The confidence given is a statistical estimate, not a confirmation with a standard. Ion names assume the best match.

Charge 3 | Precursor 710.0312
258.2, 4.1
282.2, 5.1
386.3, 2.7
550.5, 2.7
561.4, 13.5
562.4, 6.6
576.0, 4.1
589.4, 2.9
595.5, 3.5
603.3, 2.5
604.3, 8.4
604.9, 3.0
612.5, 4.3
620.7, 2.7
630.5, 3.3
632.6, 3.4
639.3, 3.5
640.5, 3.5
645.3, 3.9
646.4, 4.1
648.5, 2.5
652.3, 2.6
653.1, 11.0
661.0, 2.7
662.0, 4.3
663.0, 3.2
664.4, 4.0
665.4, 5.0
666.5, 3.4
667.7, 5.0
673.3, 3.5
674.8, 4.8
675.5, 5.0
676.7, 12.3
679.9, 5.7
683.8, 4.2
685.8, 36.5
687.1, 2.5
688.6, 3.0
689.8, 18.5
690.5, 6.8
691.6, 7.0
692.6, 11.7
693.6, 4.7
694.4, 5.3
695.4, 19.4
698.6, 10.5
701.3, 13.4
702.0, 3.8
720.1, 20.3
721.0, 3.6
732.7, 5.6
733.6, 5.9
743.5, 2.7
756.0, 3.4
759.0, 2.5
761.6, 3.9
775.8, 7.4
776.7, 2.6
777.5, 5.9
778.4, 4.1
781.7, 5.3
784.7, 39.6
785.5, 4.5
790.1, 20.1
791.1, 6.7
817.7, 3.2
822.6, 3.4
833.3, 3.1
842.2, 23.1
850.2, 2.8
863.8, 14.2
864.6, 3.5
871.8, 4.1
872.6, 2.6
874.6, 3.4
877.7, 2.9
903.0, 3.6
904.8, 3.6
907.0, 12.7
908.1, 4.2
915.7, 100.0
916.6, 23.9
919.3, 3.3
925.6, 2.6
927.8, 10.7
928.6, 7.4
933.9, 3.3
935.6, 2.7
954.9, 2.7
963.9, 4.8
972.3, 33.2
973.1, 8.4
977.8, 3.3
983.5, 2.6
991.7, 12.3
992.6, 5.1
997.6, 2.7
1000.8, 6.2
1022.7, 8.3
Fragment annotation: 561.4 [b4], 562.4 [b4 isotope], 664.4 [y5], 676.7 [b10++], 690.5 [b5], 720.1 [y11++], 777.5 [y6], 784.7 [y12++], 790.1 [b12++], 842.2 [y13++], 863.8 [b13++], 915.7 [y14++], 927.8 [b14++], 972.3 [y15++], 991.7 [b15++]
Candidates:
1. [Carbamidomethyl]-KLFDEFRETQINFQQK (50%)
2. K[Carbamidomethyl]LFDEFRETQINFQQK (20%)
3. anything else (30%)
The site of the modification is ambiguous.

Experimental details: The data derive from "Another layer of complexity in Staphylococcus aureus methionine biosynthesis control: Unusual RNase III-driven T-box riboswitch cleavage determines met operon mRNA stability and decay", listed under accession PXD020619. This one is from Staphylococcus aureus subsp. aureus str. Newman. Experimental condition: strain: Newman; material: cells; medium: chemically defined medium without methionine; treatment: methionine addition after methionine deprivation; dose: 10 mM methionine; time: 240 min after methionine addition; method: Orbitrap Elite, label-free. Protein digestion was performed with trypsin. Method used for fragmentation: CID. Low-resolution MS/MS; allow 0.5 m/z on fragment masses.